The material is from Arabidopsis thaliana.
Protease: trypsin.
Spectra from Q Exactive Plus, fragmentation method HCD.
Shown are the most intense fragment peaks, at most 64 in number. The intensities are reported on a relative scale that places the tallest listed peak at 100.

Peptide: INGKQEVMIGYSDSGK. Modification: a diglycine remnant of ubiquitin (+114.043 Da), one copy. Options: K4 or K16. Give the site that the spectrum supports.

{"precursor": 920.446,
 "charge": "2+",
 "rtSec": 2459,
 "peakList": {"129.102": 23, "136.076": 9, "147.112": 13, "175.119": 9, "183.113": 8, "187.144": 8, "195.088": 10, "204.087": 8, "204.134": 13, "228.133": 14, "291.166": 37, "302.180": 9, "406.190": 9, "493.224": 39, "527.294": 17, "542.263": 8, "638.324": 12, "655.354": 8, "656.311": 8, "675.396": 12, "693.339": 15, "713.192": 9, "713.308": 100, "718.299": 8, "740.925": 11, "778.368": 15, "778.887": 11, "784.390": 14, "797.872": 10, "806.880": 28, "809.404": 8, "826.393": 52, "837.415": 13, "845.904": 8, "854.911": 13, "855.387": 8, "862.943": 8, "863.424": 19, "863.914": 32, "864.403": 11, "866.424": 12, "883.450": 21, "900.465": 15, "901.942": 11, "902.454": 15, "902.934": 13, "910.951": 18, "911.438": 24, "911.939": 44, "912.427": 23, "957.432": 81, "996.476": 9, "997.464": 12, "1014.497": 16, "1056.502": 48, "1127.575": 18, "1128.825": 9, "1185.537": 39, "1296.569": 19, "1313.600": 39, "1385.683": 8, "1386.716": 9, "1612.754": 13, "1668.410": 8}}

K4 bears the modification, and the peptide is INGK[GG]QEVMIGYSDSGK. The assignment to K4 agrees with y(7) at 713.308, y(8) at 826.393 and y(9) at 957.432, while the assignment to K16 does not.

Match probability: 0.99
Annotation:
| m/z | ion |
|---|---|
| 129.10 | y(1)-H2O |
| 136.08 | immonium Y |
| 147.11 | y(1) |
| 204.13 | y(2) |
| 228.13 | b(2) |
| 291.17 | y(3) |
| 406.19 | y(4) |
| 493.22 | y(5) |
| 527.29 | b(4) |
| 542.26 | internal-NGK[GG]Q |
| 638.32 | b(5)-NH3 |
| 655.35 | b(5) |
| 713.31 | y(7) |
| 778.37 | y(13)(2+) |
| 784.39 | b(6) |
| 797.87 | y(14)-H2O(2+) |
| 806.88 | y(14)(2+) |
| 826.39 | y(8) |
| 854.91 | y(15)-H2O(2+) |
| 855.39 | y(15)-NH3(2+) |
| 863.91 | y(15)(2+) |
| 866.42 | b(7)-NH3 |
| 883.45 | b(7) |
| 911.44 | precursor-H2O(2+) |
| 911.94 | precursor-NH3(2+) |
| 957.43 | y(9) |
| 996.48 | b(8)-H2O |
| 997.46 | b(8)-NH3 |
| 1014.50 | b(8) |
| 1056.50 | y(10) |
| 1127.58 | b(9) |
| 1185.54 | y(11) |
| 1296.57 | y(12)-NH3 |
| 1313.60 | y(12) |
| 1612.75 | y(14) |